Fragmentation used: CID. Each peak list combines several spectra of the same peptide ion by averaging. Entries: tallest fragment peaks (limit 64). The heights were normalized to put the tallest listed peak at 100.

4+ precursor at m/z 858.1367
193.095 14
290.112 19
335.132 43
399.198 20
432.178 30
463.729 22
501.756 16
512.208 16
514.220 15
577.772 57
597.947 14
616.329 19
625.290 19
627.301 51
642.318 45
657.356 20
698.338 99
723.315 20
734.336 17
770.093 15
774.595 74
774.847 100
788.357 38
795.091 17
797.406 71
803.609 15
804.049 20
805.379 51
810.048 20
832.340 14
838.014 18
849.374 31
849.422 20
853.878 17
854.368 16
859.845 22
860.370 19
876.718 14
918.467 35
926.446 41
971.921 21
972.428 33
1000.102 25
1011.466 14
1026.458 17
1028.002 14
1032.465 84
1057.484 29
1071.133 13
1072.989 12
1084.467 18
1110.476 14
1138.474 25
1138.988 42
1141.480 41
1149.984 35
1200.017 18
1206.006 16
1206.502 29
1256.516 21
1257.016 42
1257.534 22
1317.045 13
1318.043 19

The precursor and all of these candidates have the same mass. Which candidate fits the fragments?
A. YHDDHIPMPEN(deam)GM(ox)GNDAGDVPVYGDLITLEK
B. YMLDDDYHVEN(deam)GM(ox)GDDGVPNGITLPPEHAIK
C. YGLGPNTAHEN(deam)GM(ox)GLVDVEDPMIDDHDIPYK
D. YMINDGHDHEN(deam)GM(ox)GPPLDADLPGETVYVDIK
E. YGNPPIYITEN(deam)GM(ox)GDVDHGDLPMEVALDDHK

E = YGNPPIYITEN(deam)GM(ox)GDVDHGDLPMEVALDDHK.

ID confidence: 0.95
Labelled peaks:
399.198	y3
514.220	y4
627.301	y5
698.338	y6
797.406	y7
926.446	y8
463.729	y8(2+)
1057.484	y9
577.772	y10(2+)
1141.480	y21(2+)
1206.006	y22(2+)
1256.516	y23(2+)
838.014	y23(3+)
1000.102	y27(3+)
1032.465	y28(3+)
774.595	y28(4+)
335.132	b3
432.178	b4
642.318	b6
805.379	b7
918.467	b8
1138.474	b21(2+)
1317.045	b24(2+)
512.208	b5-NH3
625.290	b6-NH3
788.357	b7-NH3
193.095	a2
853.878	precursor-NH3(4+)
774.847	y28(4+) isotope
1138.988	b21(2+) isotope
1206.502	y22(2+) isotope
1257.016	y23(2+) isotope
1257.534	y23(2+) 2nd isotope